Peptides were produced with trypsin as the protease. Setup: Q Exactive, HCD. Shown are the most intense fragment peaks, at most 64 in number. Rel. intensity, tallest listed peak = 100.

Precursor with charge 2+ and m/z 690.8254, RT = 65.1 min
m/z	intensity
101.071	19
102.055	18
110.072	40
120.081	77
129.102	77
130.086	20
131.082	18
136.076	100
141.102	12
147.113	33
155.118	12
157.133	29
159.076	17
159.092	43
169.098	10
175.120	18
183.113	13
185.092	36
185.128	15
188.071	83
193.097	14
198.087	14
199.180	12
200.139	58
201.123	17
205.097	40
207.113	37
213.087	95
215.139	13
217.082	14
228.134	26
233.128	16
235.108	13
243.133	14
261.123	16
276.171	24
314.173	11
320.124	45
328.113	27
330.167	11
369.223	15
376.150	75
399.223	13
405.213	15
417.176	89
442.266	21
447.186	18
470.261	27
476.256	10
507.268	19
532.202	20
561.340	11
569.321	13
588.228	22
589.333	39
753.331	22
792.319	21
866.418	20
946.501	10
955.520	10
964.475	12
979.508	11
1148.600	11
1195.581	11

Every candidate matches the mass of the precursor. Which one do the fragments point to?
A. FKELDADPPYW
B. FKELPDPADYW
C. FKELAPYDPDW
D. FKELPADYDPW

Answer: C
Matched b and y ion counts: 3 for A, 3 for B, 9 for C and 5 for D.

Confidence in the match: 99%
Fragment matches: 102.06 imm. E, 120.08 imm. F, 136.08 imm. Y, 159.09 imm. W, 205.10 y1, 276.17 b2, 314.17 ELA internal, 320.12 y2, 328.11 DPD internal, 376.15 PYD internal, 405.21 b3, 417.18 y3, 442.27 KELA internal, 447.19 APYD internal, 532.20 y4, 561.34 a5, 588.23 PYDPD internal, 589.33 b5, 792.32 y6, 964.48 b8